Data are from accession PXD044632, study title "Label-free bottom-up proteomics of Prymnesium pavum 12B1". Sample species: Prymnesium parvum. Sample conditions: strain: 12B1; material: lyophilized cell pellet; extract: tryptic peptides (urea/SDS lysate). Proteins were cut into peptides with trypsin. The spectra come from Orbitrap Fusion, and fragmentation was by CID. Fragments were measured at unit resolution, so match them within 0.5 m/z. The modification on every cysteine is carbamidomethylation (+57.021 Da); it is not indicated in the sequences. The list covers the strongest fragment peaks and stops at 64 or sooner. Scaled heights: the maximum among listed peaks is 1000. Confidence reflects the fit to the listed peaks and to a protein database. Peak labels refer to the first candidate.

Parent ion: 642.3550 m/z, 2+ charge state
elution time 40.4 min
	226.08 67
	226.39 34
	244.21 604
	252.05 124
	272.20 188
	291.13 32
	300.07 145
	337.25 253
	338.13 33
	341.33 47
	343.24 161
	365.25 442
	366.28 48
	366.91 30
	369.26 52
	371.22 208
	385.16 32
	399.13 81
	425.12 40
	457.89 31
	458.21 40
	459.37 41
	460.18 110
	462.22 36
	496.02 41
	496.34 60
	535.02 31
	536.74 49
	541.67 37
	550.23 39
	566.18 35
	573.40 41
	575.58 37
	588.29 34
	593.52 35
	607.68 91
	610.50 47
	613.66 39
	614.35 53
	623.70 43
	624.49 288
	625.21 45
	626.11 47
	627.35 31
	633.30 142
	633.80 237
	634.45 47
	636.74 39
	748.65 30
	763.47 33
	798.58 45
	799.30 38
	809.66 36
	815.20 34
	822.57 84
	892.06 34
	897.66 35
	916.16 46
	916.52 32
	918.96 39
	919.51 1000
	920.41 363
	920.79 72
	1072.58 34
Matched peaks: 252.05 b3+, 337.25 a4+, 365.25 b4+, 366.28 b4+ iso1, 385.16 y3-H2O+, 460.18 y8++, 462.22 b5+, 633.30 p-H2O++, 822.57 y7+, 919.51 y8+, 920.41 y8+ iso1
Putative peptide: GPPLPPPPQQQK
P(correct): 80%
Close rivals: none close